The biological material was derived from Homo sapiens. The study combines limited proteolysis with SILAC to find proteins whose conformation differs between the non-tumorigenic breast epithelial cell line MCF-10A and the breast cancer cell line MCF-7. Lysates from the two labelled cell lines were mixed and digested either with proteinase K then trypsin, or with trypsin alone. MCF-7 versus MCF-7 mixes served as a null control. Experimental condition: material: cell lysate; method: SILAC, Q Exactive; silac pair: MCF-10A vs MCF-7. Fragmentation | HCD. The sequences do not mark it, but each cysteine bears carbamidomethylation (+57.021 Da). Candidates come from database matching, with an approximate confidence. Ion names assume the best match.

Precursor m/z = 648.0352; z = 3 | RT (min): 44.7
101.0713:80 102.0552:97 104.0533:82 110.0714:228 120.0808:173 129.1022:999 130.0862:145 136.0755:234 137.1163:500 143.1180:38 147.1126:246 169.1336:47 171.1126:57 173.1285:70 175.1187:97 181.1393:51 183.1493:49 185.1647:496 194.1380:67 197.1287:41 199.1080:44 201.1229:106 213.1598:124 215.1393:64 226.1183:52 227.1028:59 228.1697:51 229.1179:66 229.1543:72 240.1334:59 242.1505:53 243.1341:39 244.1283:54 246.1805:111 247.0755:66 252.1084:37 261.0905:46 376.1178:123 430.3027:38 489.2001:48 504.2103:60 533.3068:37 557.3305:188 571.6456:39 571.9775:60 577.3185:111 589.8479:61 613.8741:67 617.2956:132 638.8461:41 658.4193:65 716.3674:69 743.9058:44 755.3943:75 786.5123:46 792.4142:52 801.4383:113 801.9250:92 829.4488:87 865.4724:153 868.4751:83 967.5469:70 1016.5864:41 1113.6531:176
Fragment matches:
147.1126: y1+ +K
246.1805: y2+ +V
430.3027: y4+ +AL
658.4193: y6+ +EV
786.5123: y7+ +K
1016.5864: y9+ +TE
1113.6531: y10+ +P
557.3305: y10++
613.8741: y11++ +L
743.9058: y13++ +ME
801.4383: y14++ +D
865.4724: y15++ +K
577.3185: y15+++
213.1598: b2+ +LV
716.3674: b6+
829.4488: b7+ +L
792.4142: b14++
129.1022: y1-H2O+
130.0862: y1-NH3+
228.1697: y2-H2O+
229.1543: y2-NH3+
185.1647: a2+
376.1178: internal DME
489.2001: internal DMEL
504.2103: internal KDME
102.0552: imm E
104.0533: imm M
Best match: LVKDMELPTEKEVALVK
How sure: high
Precursor mass error: -1.0 ppm
Explained intensity: 55%
Cleavages seen: 12 of 16
Protein: Microtubule-associated protein 4 (MAP4, P27816)
Organism: Homo sapiens